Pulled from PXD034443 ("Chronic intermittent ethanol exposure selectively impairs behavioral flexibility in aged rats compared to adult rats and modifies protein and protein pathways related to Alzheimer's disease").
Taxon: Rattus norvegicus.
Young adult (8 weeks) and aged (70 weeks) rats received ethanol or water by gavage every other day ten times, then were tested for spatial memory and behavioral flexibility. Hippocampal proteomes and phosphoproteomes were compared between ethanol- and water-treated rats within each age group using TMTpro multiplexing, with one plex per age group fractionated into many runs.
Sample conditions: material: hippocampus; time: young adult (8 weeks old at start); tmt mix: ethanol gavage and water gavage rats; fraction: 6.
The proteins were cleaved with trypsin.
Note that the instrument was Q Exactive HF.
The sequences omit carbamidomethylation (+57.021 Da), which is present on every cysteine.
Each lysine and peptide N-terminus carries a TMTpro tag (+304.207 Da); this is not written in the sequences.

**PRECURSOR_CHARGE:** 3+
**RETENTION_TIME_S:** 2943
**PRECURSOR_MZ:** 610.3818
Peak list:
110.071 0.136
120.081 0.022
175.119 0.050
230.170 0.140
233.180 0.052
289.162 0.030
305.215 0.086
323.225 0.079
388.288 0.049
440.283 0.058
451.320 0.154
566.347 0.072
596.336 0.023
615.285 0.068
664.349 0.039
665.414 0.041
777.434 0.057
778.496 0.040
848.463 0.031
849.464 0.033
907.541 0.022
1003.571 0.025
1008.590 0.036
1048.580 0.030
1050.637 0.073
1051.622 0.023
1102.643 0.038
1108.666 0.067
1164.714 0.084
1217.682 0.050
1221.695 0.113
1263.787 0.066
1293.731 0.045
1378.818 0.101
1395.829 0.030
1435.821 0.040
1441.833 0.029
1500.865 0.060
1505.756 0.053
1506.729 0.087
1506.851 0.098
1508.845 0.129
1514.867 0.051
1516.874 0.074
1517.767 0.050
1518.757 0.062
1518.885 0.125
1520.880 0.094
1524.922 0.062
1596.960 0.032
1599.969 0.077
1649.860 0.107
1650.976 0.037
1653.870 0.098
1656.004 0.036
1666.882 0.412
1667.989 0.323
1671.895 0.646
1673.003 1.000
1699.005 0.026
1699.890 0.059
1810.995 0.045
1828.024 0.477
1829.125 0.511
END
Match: GKQELVDK [good]
Modifications: only the fixed ones | Molecular formula: C63[13C]21H144N14[15N]6O23 | Calculated monoisotopic mass: 1828.1240 Da | Cleavages seen: 5 of 7
Assigned peaks: 451.32 is y1, 566.35 is y2, 665.41 is y3, 778.50 is y4, 907.54 is y5, 1164.71 is b5, 1263.79 is b6, 1378.82 is b7, 1829.13 is p, 305.22 is intact tag